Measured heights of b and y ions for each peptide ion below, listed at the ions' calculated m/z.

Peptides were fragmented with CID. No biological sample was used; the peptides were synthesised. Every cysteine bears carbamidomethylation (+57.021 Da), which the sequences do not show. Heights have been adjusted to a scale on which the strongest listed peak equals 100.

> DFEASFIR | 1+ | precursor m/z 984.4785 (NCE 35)
- <peak mz="288.203" i="5"/> "y2"
- <peak mz="392.145" i="12"/> "b3"
- <peak mz="435.271" i="9"/> "y3"
- <peak mz="463.182" i="13"/> "b4"
- <peak mz="522.303" i="11"/> "y4"
- <peak mz="550.214" i="10"/> "b5"
- <peak mz="593.341" i="100"/> "y5"
- <peak mz="697.283" i="7"/> "b6"
- <peak mz="722.383" i="5"/> "y6"
- <peak mz="810.367" i="1"/> "b7"
- <peak mz="869.452" i="81"/> "y7"

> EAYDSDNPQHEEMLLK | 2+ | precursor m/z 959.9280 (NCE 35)
- <peak mz="364.150" i="1"/> "b3"
- <peak mz="373.281" i="8"/> "y3"
- <peak mz="479.177" i="2"/> "b4"
- <peak mz="504.321" i="14"/> "y4"
- <peak mz="514.266" i="1"/> "y8++"
- <peak mz="562.792" i="8"/> "y9++"
- <peak mz="566.209" i="2"/> "b5"
- <peak mz="579.228" i="1"/> "b10++"
- <peak mz="619.814" i="22"/> "y10++"
- <peak mz="633.364" i="17"/> "y5"
- <peak mz="643.750" i="2"/> "b11++"
- <peak mz="677.327" i="4"/> "y11++"
- <peak mz="681.236" i="9"/> "b6"
- <peak mz="708.271" i="5"/> "b12++"
- <peak mz="720.843" i="82"/> "y12++"
- <peak mz="762.407" i="23"/> "y6"
- <peak mz="773.791" i="12"/> "b13++"
- <peak mz="778.357" i="32"/> "y13++"
- <peak mz="795.279" i="11"/> "b7"
- <peak mz="830.333" i="11"/> "b14++"
- <peak mz="859.888" i="36"/> "y14++"
- <peak mz="886.875" i="5"/> "b15++"
- <peak mz="892.332" i="2"/> "b8"
- <peak mz="895.407" i="19"/> "y15++"
- <peak mz="899.466" i="33"/> "y7"
- <peak mz="1020.391" i="4"/> "b9"
- <peak mz="1027.524" i="5"/> "y8"
- <peak mz="1124.577" i="100"/> "y9"
- <peak mz="1157.449" i="14"/> "b10"
- <peak mz="1238.620" i="60"/> "y10"
- <peak mz="1286.492" i="12"/> "b11"
- <peak mz="1353.647" i="12"/> "y11"
- <peak mz="1415.535" i="16"/> "b12"
- <peak mz="1440.679" i="14"/> "y12"
- <peak mz="1546.575" i="16"/> "b13"
- <peak mz="1555.706" i="5"/> "y13"
- <peak mz="1659.659" i="22"/> "b14"
- <peak mz="1718.769" i="1"/> "y14"
- <peak mz="1772.743" i="23"/> "b15"
- <peak mz="1789.806" i="1"/> "y15"

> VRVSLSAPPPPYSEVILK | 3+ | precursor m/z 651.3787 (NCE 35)
- <peak mz="187.144" i="1"/> "y3++"
- <peak mz="256.177" i="1"/> "b2"
- <peak mz="260.197" i="1"/> "y2"
- <peak mz="278.184" i="1"/> "b5++"
- <peak mz="301.200" i="1"/> "y5++"
- <peak mz="355.245" i="1"/> "b3"
- <peak mz="357.219" i="1"/> "b7++"
- <peak mz="373.281" i="1"/> "y3"
- <peak mz="405.745" i="6"/> "b8++"
- <peak mz="426.247" i="1"/> "y7++"
- <peak mz="442.277" i="1"/> "b4"
- <peak mz="454.272" i="5"/> "b9++"
- <peak mz="472.349" i="1"/> "y4"
- <peak mz="474.774" i="1"/> "y8++"
- <peak mz="502.798" i="4"/> "b10++"
- <peak mz="523.300" i="3"/> "y9++"
- <peak mz="551.324" i="1"/> "b11++"
- <peak mz="555.361" i="1"/> "b5"
- <peak mz="571.826" i="5"/> "y10++"
- <peak mz="601.392" i="1"/> "y5"
- <peak mz="620.353" i="100"/> "y11++"
- <peak mz="632.856" i="3"/> "b12++"
- <peak mz="642.393" i="6"/> "b6"
- <peak mz="676.372" i="1"/> "b13++"
- <peak mz="688.424" i="1"/> "y6"
- <peak mz="713.430" i="44"/> "b7"
- <peak mz="755.929" i="1"/> "y14++"
- <peak mz="790.428" i="1"/> "b15++"
- <peak mz="799.445" i="1"/> "y15++"
- <peak mz="810.483" i="3"/> "b8"
- <peak mz="846.970" i="8"/> "b16++"
- <peak mz="848.980" i="1"/> "y16++"
- <peak mz="851.487" i="1"/> "y7"
- <peak mz="903.512" i="1"/> "b17++"
- <peak mz="907.536" i="1"/> "b9"
- <peak mz="948.540" i="3"/> "y8"
- <peak mz="1004.589" i="1"/> "b10"
- <peak mz="1045.593" i="6"/> "y9"
- <peak mz="1101.641" i="1"/> "b11"
- <peak mz="1142.646" i="5"/> "y10"
- <peak mz="1239.698" i="1"/> "y11"
- <peak mz="1264.705" i="1"/> "b12"
- <peak mz="1310.735" i="1"/> "y12"
- <peak mz="1480.779" i="1"/> "b14"

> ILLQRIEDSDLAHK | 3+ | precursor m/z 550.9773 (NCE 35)
- <peak mz="178.108" i="1"/> "y3++"
- <peak mz="227.175" i="7"/> "b2"
- <peak mz="234.650" i="1"/> "y4++"
- <peak mz="284.172" i="1"/> "y2"
- <peak mz="292.164" i="1"/> "y5++"
- <peak mz="335.680" i="2"/> "y6++"
- <peak mz="340.259" i="1"/> "b3"
- <peak mz="355.209" i="2"/> "y3"
- <peak mz="369.255" i="1"/> "b6++"
- <peak mz="393.193" i="1"/> "y7++"
- <peak mz="433.777" i="1"/> "b7++"
- <peak mz="457.714" i="1"/> "y8++"
- <peak mz="468.293" i="2"/> "y4"
- <peak mz="468.318" i="2"/> "b4"
- <peak mz="491.290" i="1"/> "b8++"
- <peak mz="514.256" i="1"/> "y9++"
- <peak mz="583.320" i="2"/> "y5"
- <peak mz="592.307" i="5"/> "y10++"
- <peak mz="592.320" i="5"/> "b10++"
- <peak mz="624.419" i="1"/> "b5"
- <peak mz="648.862" i="2"/> "b11++"
- <peak mz="656.336" i="6"/> "y11++"
- <peak mz="670.352" i="2"/> "y6"
- <peak mz="684.380" i="1"/> "b12++"
- <peak mz="712.878" i="100"/> "y12++"
- <peak mz="737.503" i="1"/> "b6"
- <peak mz="752.910" i="1"/> "b13++"
- <peak mz="769.420" i="17"/> "y13++"
- <peak mz="785.379" i="3"/> "y7"
- <peak mz="866.546" i="1"/> "b7"
- <peak mz="914.421" i="1"/> "y8"
- <peak mz="981.573" i="1"/> "b8"
- <peak mz="1027.505" i="1"/> "y9"
- <peak mz="1068.605" i="1"/> "b9"
- <peak mz="1183.607" i="1"/> "y10"
- <peak mz="1183.632" i="1"/> "b10"
- <peak mz="1296.716" i="1"/> "b11"
- <peak mz="1367.753" i="1"/> "b12"

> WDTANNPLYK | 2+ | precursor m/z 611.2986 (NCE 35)
- <peak mz="302.114" i="28"/> "b2"
- <peak mz="310.176" i="16"/> "y2"
- <peak mz="403.161" i="15"/> "b3"
- <peak mz="410.222" i="1"/> "y7++"
- <peak mz="423.260" i="1"/> "y3"
- <peak mz="460.745" i="5"/> "y8++"
- <peak mz="474.198" i="7"/> "b4"
- <peak mz="518.259" i="1"/> "y9++"
- <peak mz="520.313" i="32"/> "y4"
- <peak mz="588.241" i="10"/> "b5"
- <peak mz="634.356" i="18"/> "y5"
- <peak mz="702.284" i="10"/> "b6"
- <peak mz="748.399" i="43"/> "y6"
- <peak mz="799.337" i="1"/> "b7"
- <peak mz="819.436" i="35"/> "y7"
- <peak mz="912.421" i="10"/> "b8"
- <peak mz="920.484" i="100"/> "y8"
- <peak mz="1035.510" i="12"/> "y9"
- <peak mz="1075.484" i="15"/> "b9"

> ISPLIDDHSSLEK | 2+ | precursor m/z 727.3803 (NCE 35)
- <peak mz="276.155" i="1"/> "y2"
- <peak mz="298.176" i="1"/> "b3"
- <peak mz="389.239" i="1"/> "y3"
- <peak mz="411.260" i="2"/> "b4"
- <peak mz="446.232" i="1"/> "b8++"
- <peak mz="476.271" i="1"/> "y4"
- <peak mz="522.254" i="3"/> "y9++"
- <peak mz="524.344" i="2"/> "b5"
- <peak mz="533.264" i="1"/> "b10++"
- <peak mz="563.304" i="2"/> "y5"
- <peak mz="578.796" i="1"/> "y10++"
- <peak mz="627.322" i="100"/> "y11++"
- <peak mz="639.371" i="1"/> "b6"
- <peak mz="654.328" i="1"/> "b12++"
- <peak mz="670.838" i="12"/> "y12++"
- <peak mz="700.362" i="5"/> "y6"
- <peak mz="754.398" i="1"/> "b7"
- <peak mz="815.389" i="4"/> "y7"
- <peak mz="891.457" i="1"/> "b8"
- <peak mz="930.416" i="14"/> "y8"
- <peak mz="978.489" i="1"/> "b9"
- <peak mz="1043.500" i="8"/> "y9"
- <peak mz="1065.521" i="1"/> "b10"
- <peak mz="1156.584" i="2"/> "y10"
- <peak mz="1178.605" i="1"/> "b11"
- <peak mz="1253.637" i="2"/> "y11"
- <peak mz="1307.648" i="3"/> "b12"
- <peak mz="1340.669" i="1"/> "y12"